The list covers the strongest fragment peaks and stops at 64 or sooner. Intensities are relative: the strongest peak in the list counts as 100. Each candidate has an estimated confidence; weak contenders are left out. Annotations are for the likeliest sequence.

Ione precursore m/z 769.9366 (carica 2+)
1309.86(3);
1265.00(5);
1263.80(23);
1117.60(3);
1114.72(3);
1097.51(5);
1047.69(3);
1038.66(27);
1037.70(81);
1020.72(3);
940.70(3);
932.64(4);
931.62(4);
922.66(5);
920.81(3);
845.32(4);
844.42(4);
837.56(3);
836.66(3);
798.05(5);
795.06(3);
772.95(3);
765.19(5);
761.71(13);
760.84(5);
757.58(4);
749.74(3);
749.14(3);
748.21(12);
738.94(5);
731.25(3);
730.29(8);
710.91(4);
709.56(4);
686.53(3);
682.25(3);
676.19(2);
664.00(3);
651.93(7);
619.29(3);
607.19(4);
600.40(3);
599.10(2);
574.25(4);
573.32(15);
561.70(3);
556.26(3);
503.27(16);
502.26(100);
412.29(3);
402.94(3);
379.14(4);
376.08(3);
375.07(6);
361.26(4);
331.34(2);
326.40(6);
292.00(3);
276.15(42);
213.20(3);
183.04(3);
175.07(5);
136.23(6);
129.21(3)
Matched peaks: 175.07 (y1+); 213.20 (b2+); 276.15 (y2+); 326.40 (b3+); 502.26 (y4+); 503.27 (y4+ isotope); 600.40 (y5-NH3+); 664.00 (y12++); 709.56 (b7+); 922.66 (b9+); 1020.72 (b10-NH3+); 1037.70 (b10+); 1038.66 (b10+ isotope); 1097.51 (y10-NH3+); 1114.72 (y10+); 1263.80 (b12+)
Best hit: VILVGNLGRDPETR (prob. 99%)
Modified residues: none
Precursor error: +0.7 ppm
Intensity explained: 61%
Precursor neutral mass: 1537.859 Da
Order taken from the database: V1-I2, G5-L7, G8-R9, P11-E12

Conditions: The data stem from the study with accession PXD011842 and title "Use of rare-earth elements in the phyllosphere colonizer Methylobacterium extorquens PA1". The sample was prepared from Methylorubrum extorquens PA1. Digestion enzyme: trypsin. Peptides were fragmented with HCD and the spectra were recorded on Orbitrap Fusion. Fragment m/z values are accurate only to about 0.5.